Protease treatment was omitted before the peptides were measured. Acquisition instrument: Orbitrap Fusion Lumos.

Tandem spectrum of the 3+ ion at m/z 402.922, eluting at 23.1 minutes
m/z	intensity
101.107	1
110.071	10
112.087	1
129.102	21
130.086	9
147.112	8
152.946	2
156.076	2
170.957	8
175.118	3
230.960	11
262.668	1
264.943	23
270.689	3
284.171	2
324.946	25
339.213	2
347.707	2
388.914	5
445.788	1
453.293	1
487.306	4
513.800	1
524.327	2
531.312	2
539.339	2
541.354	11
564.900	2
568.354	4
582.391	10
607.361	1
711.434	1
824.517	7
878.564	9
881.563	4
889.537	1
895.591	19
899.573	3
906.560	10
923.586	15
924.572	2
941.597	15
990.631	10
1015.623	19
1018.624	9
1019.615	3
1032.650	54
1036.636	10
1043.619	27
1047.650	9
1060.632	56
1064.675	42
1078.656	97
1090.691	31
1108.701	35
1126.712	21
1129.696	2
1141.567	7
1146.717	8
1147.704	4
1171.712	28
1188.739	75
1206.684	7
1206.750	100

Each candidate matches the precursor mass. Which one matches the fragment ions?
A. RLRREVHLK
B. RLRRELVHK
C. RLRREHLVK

It's B: RLRRELVHK. Matched b and y ions per candidate: 4 for A, 7 for B and 4 for C.

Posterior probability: 0.98
Peak assignments: 101.11 is imm(K), 110.07 is imm(H), 112.09 is imm(R-NH3), 129.10 is y1-H2O, 130.09 is y1-NH3, 147.11 is y1, 284.17 is y2, 347.71 is b5-NH3(2+), 453.29 is b7-H2O(2+), 582.39 is b4, 607.36 is y5-H2O, 711.43 is b5, 824.52 is b6, 895.59 is a7, 906.56 is b7-NH3, 923.59 is b7, 1032.65 is y8-H2O, 1043.62 is b8-NH3, 1060.63 is b8, 1206.75 is prec